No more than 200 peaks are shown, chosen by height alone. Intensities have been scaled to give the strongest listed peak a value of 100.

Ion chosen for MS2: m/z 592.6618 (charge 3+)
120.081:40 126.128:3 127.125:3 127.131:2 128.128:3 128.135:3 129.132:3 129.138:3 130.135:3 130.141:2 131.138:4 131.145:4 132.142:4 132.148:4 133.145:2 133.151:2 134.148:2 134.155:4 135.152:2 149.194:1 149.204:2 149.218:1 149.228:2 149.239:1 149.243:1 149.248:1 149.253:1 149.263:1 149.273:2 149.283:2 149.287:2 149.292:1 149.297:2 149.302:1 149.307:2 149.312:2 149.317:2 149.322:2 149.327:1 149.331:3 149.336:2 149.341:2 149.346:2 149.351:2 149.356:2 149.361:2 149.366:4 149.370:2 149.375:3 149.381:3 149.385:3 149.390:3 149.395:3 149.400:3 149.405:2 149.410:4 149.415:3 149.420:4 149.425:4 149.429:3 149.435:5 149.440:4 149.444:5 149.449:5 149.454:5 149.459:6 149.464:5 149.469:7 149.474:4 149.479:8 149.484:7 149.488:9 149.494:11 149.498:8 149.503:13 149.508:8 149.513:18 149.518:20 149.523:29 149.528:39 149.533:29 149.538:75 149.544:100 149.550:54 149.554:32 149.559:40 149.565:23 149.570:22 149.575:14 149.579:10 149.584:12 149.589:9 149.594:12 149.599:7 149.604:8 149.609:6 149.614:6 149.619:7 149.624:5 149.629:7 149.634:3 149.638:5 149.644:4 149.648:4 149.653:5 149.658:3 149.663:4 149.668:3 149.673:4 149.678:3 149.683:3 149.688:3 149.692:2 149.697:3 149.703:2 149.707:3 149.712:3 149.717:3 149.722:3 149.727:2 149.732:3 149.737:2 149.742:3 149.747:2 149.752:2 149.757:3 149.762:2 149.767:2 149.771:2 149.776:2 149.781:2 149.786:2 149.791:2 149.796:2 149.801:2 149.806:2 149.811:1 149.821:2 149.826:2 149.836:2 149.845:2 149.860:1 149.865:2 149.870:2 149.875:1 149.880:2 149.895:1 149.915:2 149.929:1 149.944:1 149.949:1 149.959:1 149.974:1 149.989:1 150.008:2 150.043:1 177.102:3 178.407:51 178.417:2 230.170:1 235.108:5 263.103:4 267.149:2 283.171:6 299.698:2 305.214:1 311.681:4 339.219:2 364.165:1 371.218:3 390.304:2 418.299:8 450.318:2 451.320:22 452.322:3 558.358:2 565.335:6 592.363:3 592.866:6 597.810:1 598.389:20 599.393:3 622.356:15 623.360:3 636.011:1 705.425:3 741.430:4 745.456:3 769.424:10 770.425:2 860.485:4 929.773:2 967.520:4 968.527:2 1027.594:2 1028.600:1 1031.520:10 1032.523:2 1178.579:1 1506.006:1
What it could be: {"(+304.21)-LM(+15.99)GFFDFFK(+304.21)": "90%"}
Monoisotopic mass: 1774.9613 Da; Precursor mass error: +1.3 ppm; Backbone bonds with an ion: 8 of 8; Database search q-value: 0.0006; Source protein: Protein O-glucosyltransferase 3 (POGLUT3, Q7Z4H8); Location: 358-366; Organism: Homo sapiens; Observed mass: 1774.964 Da; Stretches of unproven order: none
Peak assignments: 120.081 -> imm(F) | 126.128 -> reporter ion | 127.125 -> reporter ion | 127.131 -> reporter ion | 128.128 -> reporter ion | 128.135 -> reporter ion | 129.132 -> reporter ion | 129.138 -> reporter ion | 130.135 -> reporter ion | 130.141 -> reporter ion | 131.138 -> reporter ion | 131.145 -> reporter ion | 132.142 -> reporter ion | 132.148 -> reporter ion | 133.145 -> reporter ion | 133.151 -> reporter ion | 134.148 -> reporter ion | 134.155 -> reporter ion | 135.152 -> reporter ion | 299.698 -> y2^2 | 305.214 -> whole tag | 390.304 -> a1 | 418.299 -> b1 | 451.320 -> y1 | 452.322 -> y1 isotope | 558.358 -> b3-CH4SO | 565.335 -> b2 | 597.810 -> y7-NH3^2 | 598.389 -> y2 | 599.393 -> y2 isotope | 622.356 -> b3 | 623.360 -> b3 isotope | 705.425 -> b4-CH4SO | 741.430 -> a4 | 745.456 -> y3 | 769.424 -> b4 | 770.425 -> b4 isotope | 860.485 -> y4 | 967.520 -> b6-CH4SO | 968.527 -> b6-CH4SO isotope | 1031.520 -> b6 | 1032.523 -> b6 isotope | 1178.579 -> b7

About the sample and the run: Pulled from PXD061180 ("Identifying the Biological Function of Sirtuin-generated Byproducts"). The biological material was derived from Homo sapiens. Enzymatic digestion was performed using trypsin. For these measurements the instrument was Orbitrap Fusion Lumos and fragmentation was done by HCD.